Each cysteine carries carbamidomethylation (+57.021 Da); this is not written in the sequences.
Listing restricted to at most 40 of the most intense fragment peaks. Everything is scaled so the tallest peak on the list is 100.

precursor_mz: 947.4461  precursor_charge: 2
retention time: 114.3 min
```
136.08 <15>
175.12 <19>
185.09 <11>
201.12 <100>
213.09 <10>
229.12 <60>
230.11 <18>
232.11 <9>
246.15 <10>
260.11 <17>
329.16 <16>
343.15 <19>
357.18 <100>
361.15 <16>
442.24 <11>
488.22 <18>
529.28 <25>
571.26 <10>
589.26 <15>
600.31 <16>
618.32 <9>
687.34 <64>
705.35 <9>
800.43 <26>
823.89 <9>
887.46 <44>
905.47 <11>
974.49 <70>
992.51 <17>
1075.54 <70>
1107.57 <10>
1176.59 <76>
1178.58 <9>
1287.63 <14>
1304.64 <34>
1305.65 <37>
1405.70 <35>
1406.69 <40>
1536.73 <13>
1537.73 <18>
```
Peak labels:
175.12: y1
185.09: internal TQ[Ammonia-loss]-CO
201.12: a2
213.09: internal TQ[Ammonia-loss]
229.12: b2
232.11: internal QM-CO
260.11: internal QM
329.16: y3-H2O
343.15: internal QMT-H2O
357.18: b3
361.15: internal QMT
442.24: y4-H2O
488.22: b4
529.28: y5-H2O
571.26: b5-H2O
589.26: b5
600.31: y6-H2O
618.32: y6
687.34: y7-H2O
705.35: y7
800.43: y8-H2O
887.46: y9-H2O
905.47: y9
974.49: y10-H2O
992.51: y10
1075.54: y11-H2O
1176.59: y12-H2O
1287.63: y13-H2O
1305.65: y13
1406.69: y14
1537.73: y15
Sequence: DIQMTQ[Ammonia-loss]TTSSLSASLGDR
Match confidence: 70%
Precursor neutral mass: 1892.878 Da

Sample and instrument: Enzyme: trypsin. Fragment spectra were generated by HCD and measured on Q Exactive HF.